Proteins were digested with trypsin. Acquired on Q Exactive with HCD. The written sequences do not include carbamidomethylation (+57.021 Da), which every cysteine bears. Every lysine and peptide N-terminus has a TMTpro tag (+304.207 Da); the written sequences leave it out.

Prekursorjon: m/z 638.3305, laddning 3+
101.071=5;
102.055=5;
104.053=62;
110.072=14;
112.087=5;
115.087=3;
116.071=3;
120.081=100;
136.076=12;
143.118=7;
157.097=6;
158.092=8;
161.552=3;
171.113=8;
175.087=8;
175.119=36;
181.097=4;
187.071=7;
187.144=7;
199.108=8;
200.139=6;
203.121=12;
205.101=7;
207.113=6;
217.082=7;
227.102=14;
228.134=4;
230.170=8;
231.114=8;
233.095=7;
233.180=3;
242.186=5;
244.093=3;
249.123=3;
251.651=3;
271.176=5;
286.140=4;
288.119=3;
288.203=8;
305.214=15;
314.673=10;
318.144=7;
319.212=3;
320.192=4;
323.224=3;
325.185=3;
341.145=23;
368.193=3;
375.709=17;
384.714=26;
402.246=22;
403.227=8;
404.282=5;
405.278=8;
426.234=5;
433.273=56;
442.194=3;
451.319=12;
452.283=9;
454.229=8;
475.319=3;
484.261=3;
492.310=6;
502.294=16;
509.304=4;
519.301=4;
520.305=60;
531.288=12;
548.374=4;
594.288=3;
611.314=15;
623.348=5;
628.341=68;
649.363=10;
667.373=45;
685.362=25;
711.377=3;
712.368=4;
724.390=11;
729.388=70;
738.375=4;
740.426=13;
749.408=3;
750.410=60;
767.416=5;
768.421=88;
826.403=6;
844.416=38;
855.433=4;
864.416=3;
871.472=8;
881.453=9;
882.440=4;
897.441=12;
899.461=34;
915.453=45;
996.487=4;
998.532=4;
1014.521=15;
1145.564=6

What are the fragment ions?
101.071 [Imm-Q] | 102.055 [Imm-E] | 104.053 [Imm-M] | 112.087 [Imm-R-NH3] | 120.081 [Imm-F] | 143.118 [int(VA-CO)] | 158.092 [y1-NH3] | 171.113 [int(VA)] | 175.119 [y1] | 181.097 [int(TP-H2O)] | 187.071 [int(AD)] | 199.108 [int(TP)] | 200.139 [int(NL-CO)] | 203.121 [int(MV-CO)] | 205.101 [int(TM-CO)] | 217.082 [int(DT)] | 227.102 [int(PE)] | 228.134 [int(NL)] | 231.114 [int(MV)] | 233.095 [int(TM)] | 244.093 [int(EN)] | 249.123 [int(FT)] | 271.176 [y2-NH3] | 286.140 [int(VAD)] | 288.119 [int(ADT)] | 288.203 [y2] | 305.214 [cleaved tag] | 314.673 [y5²⁺] | 341.145 [int(PEN)] | 402.246 [y3] | 405.278 [a1] | 433.273 [b1] | 442.194 [int(TPEN)] | 454.229 [int(PENL)] | 492.310 [a2] | 502.294 [b2-H2O] | 520.305 [b2] | 531.288 [y4] | 611.314 [y5-NH3] | 628.341 [y5] | 649.363 [b3-H2O] | 667.373 [b3] | 711.377 [y6-H2O] | 712.368 [y6-NH3] | 729.388 [y6] | 740.426 [a4] | 750.410 [b4-H2O] | 768.421 [b4] | 826.403 [y7-H2O] | 844.416 [y7] | 871.472 [a5] | 881.453 [b5-H2O] | 882.440 [b5-NH3] | 897.441 [y8-H2O] | 899.461 [b5] | 915.453 [y8] | 998.532 [b6] | 1014.521 [y9] | 1145.564 [y10]

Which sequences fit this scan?
QSFTMVADTPENLR, near certain, 99%

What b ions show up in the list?
b1, b2, b3, b4, b5 and b6.

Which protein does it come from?
LIM and SH3 domain protein 1 (LASP1, Q14847), residues 60 to 73.

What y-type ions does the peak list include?
y1, y2, y3, y4, y5, y6, y7, y8, y9 and y10.